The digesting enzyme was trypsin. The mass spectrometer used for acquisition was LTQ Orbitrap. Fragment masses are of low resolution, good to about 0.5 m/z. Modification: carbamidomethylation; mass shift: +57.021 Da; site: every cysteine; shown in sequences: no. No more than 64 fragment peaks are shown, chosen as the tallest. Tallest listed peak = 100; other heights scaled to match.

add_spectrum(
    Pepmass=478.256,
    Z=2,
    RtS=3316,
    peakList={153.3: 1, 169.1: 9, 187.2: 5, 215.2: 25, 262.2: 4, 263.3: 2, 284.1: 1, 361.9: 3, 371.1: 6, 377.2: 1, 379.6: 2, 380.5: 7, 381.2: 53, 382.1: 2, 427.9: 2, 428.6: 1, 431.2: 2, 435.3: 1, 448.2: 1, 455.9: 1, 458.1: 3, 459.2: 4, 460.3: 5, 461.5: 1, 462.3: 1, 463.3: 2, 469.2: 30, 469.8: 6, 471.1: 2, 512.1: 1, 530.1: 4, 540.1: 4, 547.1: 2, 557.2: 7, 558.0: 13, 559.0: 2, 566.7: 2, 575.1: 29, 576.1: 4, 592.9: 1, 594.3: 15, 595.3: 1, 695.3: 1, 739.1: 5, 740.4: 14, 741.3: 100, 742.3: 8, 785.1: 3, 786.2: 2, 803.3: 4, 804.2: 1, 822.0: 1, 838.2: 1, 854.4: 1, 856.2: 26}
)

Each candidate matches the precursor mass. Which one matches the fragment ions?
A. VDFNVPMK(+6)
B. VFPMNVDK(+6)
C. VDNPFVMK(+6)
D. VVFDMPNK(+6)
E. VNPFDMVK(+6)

It is A, VDFNVPMK(+6). b and y ions matched in the spectrum: 12 for A, 4 for B, 9 for C, 6 for D and 6 for E.

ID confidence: 0.99
Peak assignments:
381.2: y(3)+
594.3: y(5)+
741.3: y(6)+
371.1: y(6)++
856.2: y(7)+
215.2: b(2)+
575.1: b(5)+
803.3: b(7)+
458.1: b(4)-H2O+
459.2: b(4)-NH3+
557.2: b(5)-H2O+
558.0: b(5)-NH3+
785.1: b(7)-H2O+
187.2: a(2)+
469.2: parent-H2O++
382.1: y(3)+ isotope
559.0: b(5)-NH3+ isotope
576.1: b(5)+ isotope
595.3: y(5)+ isotope
742.3: y(6)+ isotope
804.2: b(7)+ isotope